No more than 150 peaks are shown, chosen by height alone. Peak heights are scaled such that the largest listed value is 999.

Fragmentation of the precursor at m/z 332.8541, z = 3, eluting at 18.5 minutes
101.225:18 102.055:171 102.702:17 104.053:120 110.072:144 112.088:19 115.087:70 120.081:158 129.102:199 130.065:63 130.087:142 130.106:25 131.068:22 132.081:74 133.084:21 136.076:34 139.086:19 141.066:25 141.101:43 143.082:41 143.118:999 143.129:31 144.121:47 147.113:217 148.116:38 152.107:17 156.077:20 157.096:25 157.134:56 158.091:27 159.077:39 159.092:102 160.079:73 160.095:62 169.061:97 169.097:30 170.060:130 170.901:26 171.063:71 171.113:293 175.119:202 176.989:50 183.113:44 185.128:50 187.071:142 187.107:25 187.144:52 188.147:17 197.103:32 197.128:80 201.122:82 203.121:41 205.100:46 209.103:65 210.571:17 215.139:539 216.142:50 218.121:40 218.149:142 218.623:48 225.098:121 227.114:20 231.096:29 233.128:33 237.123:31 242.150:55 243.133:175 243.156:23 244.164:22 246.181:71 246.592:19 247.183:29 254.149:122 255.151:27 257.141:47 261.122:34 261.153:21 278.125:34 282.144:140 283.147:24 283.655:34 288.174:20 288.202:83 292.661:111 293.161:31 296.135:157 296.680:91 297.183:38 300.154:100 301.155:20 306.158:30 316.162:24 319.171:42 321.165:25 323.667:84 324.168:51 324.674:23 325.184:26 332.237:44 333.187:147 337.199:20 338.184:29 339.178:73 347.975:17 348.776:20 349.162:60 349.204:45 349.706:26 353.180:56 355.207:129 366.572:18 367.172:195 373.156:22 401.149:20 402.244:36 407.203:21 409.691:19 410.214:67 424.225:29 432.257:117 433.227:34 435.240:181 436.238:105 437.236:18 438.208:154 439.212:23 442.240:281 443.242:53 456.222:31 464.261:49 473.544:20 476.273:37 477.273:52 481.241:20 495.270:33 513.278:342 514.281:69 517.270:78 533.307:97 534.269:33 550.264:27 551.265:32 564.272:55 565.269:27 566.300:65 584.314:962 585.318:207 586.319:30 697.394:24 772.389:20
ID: LEGIAASHAK
Estimated confidence: confident
Formula: C43H73N13O14
Calculated monoisotopic mass: 995.5400 Da
Precursor error: +0.5 ppm
Share of listed intensity explained: 44%
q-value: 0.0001
Protein: protein disulfide-isomerase (AXG93_763s1270, A0A176WRD3)
Location: 302-311
Neutral mass: 995.540 Da
Interpreted peaks:
imm(E)	102.055
imm(H)	110.072
y(1)-H2O+	129.102
y(1)-NH3+	130.087
y(1)-H2O+ isotope	130.106
y(1)+	147.113
y(1)+ isotope	148.116
y(2)-NH3+	201.122
a(2)+	215.139
a(2)+ isotope	216.142
y(2)+	218.149
int. GIA	242.150
b(2)+	243.133
int. GIA isotope	243.156
y(5)++	257.141
int. ASH-H2O	278.125
b(3)-H2O+	282.144
b(3)-H2O+ isotope	283.147
y(6)-H2O++	283.655
y(6)++	292.661
y(6)++ isotope	293.161
int. ASH	296.135
b(3)+	300.154
b(3)+ isotope	301.155
y(3)-H2O+	337.199
y(3)-NH3+	338.184
y(7)++	349.204
y(7)++ isotope	349.706
y(3)+	355.207
int. AASH	367.172
y(4)-H2O+	424.225
y(9)-H2O++	433.227
y(4)+	442.240
y(4)+ isotope	443.242
y(5)-H2O+	495.270
y(5)+	513.278
y(5)+ isotope	514.281
y(6)-H2O+	566.300
y(6)+	584.314
y(6)+ isotope	585.318
y(6)+ 2nd isotope	586.319
y(7)+	697.394

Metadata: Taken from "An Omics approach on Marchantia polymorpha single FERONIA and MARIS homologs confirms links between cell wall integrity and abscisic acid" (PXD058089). Organism: Marchantia polymorpha. Recorded for this sample: run type: fraction series; material: thallus with rhizoids; pooled conditions: Tak-1, Tak-2, Mpfer-1, Mpmri-1; extract: strong cation exchange fractionation; fraction: SCX fraction 7. The peptides come from proteins digested with trypsin. Tandem mass spectra were obtained on Q Exactive Plus by means of HCD fragmentation.